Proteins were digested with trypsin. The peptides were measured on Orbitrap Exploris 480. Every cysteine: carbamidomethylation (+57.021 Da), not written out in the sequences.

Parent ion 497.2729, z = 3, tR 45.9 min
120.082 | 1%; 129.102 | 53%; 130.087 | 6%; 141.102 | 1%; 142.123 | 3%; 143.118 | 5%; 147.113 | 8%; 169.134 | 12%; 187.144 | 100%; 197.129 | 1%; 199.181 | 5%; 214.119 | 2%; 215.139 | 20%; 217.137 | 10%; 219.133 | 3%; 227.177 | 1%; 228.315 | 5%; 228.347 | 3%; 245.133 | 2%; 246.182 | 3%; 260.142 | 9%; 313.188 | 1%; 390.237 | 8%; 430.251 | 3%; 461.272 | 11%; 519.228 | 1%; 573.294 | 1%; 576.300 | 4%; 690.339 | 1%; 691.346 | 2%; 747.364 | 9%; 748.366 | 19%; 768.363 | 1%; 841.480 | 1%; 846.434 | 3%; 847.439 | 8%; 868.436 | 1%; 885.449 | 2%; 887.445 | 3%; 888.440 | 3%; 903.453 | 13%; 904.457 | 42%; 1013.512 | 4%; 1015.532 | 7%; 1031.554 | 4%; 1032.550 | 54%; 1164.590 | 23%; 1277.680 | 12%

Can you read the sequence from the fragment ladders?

Precursor m/z 497.2729, charge 3+, neutral mass 1488.797 Da.

Reading the y ions from the C-terminus, with water plus a proton (19.018) as the start:
y1 147.113: +128.095 = K
y2 246.182: +99.069 = V
y4 390.237: +144.055 = a gap, perhaps G + S
y5 461.272: +71.035 = A
y6 576.300: +115.028 = D
y7 690.339: +114.039 = N
y8 747.364: +57.025 = G
y9 846.434: +99.070 = V
y10 903.453: +57.019 = G
y11 1031.554: +128.101 = K
Taking the last y ion from MH+ leaves 458.25 = residues left unassigned

From these steps alone: (458.25 Da)KGVGNDA(144.055 Da)VK.

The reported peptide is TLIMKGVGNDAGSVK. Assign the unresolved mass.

458.25 Da is TLIM, whose residues add up to 458.256.
144.055 Da is GS, whose residues add up to 144.053.
Total: 1488.797 Da calculated, 1488.797 Da from the precursor.

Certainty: 0.99
Peak annotations: 129.102 (y(1)-H2O), 130.087 (y(1)-NH3), 147.113 (y(1)), 187.144 (a(2)), 197.129 (b(2)-H2O), 214.119 (internal GVG), 215.139 (b(2)), 246.182 (y(2)), 390.237 (y(4)), 430.251 (internal IMKG), 461.272 (y(5)), 576.300 (y(6)), 690.339 (y(7)), 747.364 (y(8)), 846.434 (y(9)), 885.449 (y(10)-H2O), 903.453 (y(10)), 1031.554 (y(11))